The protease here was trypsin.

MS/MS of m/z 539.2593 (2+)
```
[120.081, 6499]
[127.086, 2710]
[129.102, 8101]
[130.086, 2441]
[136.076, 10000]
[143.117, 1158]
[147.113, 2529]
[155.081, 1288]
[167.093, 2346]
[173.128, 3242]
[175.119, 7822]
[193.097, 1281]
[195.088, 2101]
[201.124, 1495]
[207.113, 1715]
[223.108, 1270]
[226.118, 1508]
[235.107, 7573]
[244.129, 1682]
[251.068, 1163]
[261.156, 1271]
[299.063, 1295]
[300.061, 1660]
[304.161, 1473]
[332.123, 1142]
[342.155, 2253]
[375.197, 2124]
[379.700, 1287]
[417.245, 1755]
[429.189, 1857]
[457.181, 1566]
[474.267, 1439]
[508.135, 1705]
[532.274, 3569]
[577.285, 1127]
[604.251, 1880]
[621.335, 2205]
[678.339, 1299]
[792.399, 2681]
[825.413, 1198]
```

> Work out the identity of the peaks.
120.081 Imm-F
129.102 y1-H2O
130.086 y1-NH3
147.113 y1
235.107 a2
244.129 y2-NH3
261.156 y2
342.155 int. FGH
375.197 y3
379.700 y6²⁺
429.189 a4
457.181 b4
474.267 y4
604.251 b5
621.335 y5

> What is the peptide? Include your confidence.
1. DFGHFVNNK | firm